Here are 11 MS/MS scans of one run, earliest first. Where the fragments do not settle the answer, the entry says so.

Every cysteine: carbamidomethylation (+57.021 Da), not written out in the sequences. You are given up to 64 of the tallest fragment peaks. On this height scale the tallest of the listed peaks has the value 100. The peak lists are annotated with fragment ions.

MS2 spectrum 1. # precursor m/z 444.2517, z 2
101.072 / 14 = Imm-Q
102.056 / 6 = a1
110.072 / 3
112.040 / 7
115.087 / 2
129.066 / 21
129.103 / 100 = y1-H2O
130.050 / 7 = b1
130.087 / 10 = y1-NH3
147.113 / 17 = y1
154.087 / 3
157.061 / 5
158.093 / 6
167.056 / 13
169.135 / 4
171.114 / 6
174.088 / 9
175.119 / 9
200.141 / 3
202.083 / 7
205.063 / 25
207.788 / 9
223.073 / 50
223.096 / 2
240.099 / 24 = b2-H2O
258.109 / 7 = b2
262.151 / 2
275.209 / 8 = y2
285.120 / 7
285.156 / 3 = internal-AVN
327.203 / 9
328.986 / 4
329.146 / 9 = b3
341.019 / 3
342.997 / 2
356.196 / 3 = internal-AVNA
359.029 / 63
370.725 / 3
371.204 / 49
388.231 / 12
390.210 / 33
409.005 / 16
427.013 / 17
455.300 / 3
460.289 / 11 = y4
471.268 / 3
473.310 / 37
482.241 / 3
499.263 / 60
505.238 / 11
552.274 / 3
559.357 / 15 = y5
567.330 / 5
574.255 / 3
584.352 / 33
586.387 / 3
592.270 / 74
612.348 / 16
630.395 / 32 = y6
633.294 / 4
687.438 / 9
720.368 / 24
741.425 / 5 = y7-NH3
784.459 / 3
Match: [Acetyl]-SQAVNAKK
ID confidence: near certain
Likely also present: RVDQLKSDQSR, charge 3, m/z 444.57; its peaks: 175.12 = y1, 262.15 = y2, 371.20 = b3, 390.21 = y3, 499.26 = b4, 505.24 = y4, 592.27 = y5, 612.35 = b5, 720.37 = y6

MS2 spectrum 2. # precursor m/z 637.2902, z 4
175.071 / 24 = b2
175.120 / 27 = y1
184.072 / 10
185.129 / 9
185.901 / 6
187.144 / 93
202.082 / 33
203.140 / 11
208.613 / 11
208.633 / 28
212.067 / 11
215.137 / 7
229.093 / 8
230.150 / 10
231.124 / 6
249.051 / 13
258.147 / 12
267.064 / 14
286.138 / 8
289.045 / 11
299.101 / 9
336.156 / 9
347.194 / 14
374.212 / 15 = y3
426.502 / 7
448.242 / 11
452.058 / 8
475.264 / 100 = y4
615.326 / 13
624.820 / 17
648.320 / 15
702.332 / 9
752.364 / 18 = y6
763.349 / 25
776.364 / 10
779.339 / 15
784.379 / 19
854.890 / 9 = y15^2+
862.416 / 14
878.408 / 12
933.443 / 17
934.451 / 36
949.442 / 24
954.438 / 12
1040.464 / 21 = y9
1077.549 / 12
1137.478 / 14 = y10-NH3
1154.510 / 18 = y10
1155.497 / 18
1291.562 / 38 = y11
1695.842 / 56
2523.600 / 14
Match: SSNNSNSFTSTKHNSSNNYTQAR
ID confidence: very likely

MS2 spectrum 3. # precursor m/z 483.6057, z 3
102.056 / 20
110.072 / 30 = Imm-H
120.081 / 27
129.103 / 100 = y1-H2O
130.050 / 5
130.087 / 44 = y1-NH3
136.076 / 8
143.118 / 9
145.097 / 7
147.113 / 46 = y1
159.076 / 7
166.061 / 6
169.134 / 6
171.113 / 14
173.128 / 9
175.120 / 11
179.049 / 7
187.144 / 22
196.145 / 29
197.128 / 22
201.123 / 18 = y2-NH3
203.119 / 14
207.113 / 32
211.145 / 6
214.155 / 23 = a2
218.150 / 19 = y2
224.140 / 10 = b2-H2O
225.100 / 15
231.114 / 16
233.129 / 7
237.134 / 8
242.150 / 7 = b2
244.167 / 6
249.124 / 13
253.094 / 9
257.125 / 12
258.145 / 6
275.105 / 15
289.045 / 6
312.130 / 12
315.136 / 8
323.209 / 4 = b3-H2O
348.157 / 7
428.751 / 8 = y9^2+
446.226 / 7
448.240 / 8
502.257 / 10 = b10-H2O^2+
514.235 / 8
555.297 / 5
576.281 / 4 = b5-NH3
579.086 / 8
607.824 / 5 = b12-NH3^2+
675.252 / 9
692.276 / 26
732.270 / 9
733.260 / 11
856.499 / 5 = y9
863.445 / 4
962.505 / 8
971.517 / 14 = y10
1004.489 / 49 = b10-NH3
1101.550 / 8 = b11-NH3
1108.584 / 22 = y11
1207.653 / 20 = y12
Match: QIVHDSGRGAPLAK
ID confidence: very likely

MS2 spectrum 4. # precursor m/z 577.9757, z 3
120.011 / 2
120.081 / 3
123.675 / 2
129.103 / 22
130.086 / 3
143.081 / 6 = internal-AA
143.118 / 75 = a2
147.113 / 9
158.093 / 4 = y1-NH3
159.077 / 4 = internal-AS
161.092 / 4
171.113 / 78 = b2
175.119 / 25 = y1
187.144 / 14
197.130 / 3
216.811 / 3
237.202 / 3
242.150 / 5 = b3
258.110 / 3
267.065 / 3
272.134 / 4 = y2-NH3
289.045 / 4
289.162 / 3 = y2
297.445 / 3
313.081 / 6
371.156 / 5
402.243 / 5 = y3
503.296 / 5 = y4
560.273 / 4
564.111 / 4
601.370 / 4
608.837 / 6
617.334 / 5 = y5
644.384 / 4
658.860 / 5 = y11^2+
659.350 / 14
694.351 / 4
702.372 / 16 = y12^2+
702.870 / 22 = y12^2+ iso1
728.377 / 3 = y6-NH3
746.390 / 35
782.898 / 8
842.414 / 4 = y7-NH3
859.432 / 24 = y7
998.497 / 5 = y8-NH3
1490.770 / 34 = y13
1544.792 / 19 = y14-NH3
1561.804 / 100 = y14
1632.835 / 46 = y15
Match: VAASSTSLRNQNTINR
ID confidence: near certain

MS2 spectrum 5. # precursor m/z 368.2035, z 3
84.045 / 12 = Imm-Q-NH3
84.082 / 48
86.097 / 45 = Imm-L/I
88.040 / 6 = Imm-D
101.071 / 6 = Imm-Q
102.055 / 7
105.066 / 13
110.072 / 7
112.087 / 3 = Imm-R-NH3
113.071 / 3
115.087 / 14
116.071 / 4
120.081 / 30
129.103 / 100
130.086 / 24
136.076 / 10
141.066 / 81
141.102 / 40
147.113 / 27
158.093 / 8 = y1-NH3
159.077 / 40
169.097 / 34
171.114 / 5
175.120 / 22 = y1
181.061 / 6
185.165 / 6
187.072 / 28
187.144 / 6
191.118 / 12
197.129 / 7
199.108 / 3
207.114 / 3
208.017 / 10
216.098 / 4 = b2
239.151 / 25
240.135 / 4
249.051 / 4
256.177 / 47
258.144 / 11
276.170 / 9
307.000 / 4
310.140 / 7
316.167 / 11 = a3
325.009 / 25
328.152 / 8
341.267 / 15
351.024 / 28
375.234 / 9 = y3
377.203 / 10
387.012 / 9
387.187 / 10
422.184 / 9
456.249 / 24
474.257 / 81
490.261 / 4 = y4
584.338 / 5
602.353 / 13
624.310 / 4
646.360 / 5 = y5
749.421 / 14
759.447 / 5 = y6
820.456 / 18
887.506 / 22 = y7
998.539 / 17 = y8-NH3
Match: SQQIRDLSR
ID confidence: very likely

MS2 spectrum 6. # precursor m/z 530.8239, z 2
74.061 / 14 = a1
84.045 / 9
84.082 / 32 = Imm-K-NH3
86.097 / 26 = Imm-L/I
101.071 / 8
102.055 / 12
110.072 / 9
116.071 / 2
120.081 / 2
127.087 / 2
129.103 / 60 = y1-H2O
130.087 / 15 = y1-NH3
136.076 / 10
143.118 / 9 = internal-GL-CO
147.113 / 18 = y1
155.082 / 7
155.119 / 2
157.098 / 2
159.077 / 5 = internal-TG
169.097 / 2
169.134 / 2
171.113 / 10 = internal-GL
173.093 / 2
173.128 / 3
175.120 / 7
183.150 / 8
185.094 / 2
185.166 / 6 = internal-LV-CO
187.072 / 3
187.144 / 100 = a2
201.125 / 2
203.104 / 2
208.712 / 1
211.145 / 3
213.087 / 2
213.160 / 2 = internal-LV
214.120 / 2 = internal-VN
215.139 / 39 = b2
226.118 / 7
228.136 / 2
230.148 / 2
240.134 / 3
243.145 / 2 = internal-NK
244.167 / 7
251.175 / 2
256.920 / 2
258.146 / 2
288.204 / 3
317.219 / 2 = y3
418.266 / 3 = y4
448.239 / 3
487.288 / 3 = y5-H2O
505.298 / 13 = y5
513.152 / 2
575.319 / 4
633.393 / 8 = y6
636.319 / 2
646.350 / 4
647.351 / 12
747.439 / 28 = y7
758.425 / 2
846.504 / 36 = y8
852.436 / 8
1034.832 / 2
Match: TLVNKSTGLK
ID confidence: near certain

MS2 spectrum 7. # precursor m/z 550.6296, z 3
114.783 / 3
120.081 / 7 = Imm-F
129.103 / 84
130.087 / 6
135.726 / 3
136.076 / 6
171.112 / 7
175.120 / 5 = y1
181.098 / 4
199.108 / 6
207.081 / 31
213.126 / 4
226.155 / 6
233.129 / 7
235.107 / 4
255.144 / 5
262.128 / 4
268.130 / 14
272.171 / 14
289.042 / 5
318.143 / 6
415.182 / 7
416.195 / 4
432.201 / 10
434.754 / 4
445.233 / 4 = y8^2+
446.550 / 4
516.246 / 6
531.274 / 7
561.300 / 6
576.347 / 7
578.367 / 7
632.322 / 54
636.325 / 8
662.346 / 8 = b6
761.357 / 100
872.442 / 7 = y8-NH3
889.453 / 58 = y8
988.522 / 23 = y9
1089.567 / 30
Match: LNSFISVAAQLAMER
ID confidence: toss-up

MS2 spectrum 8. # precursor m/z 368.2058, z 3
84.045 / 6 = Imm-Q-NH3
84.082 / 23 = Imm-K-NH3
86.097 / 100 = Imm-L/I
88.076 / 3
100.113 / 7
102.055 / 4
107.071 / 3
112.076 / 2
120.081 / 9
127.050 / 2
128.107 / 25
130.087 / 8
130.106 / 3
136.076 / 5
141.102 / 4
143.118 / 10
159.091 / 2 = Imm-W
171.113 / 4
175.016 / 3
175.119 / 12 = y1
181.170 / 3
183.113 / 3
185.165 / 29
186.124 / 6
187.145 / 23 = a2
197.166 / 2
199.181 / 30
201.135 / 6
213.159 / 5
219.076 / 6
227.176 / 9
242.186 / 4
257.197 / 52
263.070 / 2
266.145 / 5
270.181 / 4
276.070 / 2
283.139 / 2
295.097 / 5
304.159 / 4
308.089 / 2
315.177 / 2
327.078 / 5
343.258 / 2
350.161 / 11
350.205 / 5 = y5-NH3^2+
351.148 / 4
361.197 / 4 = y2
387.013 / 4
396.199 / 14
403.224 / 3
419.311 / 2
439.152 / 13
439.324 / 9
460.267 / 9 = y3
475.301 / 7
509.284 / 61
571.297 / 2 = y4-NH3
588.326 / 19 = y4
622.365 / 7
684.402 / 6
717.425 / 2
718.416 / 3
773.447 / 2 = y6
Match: TLDGKQVWR
ID confidence: near certain

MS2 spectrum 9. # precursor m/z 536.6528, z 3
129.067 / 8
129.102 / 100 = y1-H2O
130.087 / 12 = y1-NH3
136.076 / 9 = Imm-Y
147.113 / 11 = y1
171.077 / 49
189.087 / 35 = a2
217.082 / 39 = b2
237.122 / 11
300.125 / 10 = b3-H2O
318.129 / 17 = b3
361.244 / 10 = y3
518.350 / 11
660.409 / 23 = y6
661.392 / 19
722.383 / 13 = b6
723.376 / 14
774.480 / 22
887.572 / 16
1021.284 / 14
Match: TDTYKLILNGKTLK
ID confidence: very likely

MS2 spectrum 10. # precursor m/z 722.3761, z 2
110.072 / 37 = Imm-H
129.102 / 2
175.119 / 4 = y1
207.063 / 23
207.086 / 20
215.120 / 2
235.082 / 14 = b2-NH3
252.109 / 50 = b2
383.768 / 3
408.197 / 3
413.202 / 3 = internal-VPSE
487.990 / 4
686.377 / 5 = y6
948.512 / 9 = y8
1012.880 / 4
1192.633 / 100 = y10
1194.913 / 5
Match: HNPFYVPSEVVR
ID confidence: very likely

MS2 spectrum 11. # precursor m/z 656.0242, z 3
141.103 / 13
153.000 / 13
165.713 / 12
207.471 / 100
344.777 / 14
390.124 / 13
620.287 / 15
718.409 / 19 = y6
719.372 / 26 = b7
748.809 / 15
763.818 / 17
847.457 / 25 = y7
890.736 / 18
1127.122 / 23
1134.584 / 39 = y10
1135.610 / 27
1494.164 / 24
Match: STKPASFLSSLEDNKLTK
ID confidence: toss-up

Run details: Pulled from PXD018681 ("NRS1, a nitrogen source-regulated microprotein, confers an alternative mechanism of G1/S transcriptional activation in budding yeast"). Biological source: Saccharomyces cerevisiae. The study characterizes NRS1 (YLR053c), a nitrogen-regulated microprotein that activates G1/S transcription in budding yeast. Anti-MYC immunoprecipitation followed by mass spectrometry compared an endogenously tagged Nrs1-13MYC strain with an untagged control strain to identify Nrs1 interaction partners. Experimental condition: strain: S288C (BY4741); material: cells; extract: anti-MYC immunoprecipitate. The protein sample was treated with trypsin for digestion. The instrument in this experiment was Q Exactive HF.